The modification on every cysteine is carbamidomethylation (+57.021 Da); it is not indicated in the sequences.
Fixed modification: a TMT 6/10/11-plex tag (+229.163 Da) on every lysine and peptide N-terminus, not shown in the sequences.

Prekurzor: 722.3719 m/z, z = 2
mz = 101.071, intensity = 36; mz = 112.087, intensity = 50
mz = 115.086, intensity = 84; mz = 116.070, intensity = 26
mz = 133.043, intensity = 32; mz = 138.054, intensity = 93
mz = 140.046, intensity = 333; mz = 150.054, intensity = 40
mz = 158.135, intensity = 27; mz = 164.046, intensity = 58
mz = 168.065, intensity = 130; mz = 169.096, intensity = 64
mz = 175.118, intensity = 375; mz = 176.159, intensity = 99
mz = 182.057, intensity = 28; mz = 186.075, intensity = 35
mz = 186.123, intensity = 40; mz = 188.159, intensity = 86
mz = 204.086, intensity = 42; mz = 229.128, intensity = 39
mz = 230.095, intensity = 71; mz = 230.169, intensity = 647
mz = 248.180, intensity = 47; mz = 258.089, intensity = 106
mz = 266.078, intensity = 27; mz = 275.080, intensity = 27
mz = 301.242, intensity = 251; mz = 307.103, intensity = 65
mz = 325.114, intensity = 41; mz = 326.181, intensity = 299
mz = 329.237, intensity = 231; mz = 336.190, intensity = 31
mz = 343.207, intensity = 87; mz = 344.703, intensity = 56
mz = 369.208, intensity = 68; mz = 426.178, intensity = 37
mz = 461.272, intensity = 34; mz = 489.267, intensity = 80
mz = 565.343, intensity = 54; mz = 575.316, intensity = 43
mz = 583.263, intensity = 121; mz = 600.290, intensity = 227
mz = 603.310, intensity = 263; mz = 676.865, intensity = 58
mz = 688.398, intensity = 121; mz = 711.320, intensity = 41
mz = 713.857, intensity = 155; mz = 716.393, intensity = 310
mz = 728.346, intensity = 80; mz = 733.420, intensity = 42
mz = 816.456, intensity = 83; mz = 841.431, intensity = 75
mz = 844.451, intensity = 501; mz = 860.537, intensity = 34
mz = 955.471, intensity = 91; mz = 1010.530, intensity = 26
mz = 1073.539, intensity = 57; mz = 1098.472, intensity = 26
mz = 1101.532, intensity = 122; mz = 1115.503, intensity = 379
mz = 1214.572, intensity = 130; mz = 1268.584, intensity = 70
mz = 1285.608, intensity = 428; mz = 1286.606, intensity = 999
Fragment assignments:
175.12 → y1
343.21 → y3
600.29 → y5
728.35 → y6
841.43 → y7
955.47 → y8
1115.50 → y9
329.24 → b1
489.27 → b2
603.31 → b3
716.39 → b4
844.45 → b5
1101.53 → b7
229.13 → y2-NH3
326.18 → y3-NH3
583.26 → y5-NH3
711.32 → y6-NH3
1098.47 → y9-NH3
301.24 → a1
461.27 → a2
575.32 → a3
688.40 → a4
816.46 → a5
1073.54 → a7
713.86 → precursor-NH3^2
169.10 → PA internal
230.10 → PC-CO internal
258.09 → PC internal
275.08 → CN internal
426.18 → PCPA internal
101.07 → imm(Q)
112.09 → imm(R-NH3)
133.04 → imm(C(cam))
230.17 → whole tag
Peptide matches:
#1 VCNIQPCPAR (very strong)
Molecular formula: C57[13C]4H103N18[15N]O17S2
Monoisotopic mass: 1442.7325 Da
Mass error: -2.3 ppm
Neutral mass: 1442.729 Da
Order not shown by the fragments: P6-C7, P8-A9

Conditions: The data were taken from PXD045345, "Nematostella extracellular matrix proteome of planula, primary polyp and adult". Sampled organism(s): Nematostella vectensis. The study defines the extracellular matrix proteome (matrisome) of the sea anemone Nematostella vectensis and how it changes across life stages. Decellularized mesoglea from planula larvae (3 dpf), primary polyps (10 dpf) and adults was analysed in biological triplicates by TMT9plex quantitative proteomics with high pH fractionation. Sample details: material: decellularized mesoglea (extracellular matrix). Peptides were generated by digestion with trypsin. The mass spectrometer was Q Exactive.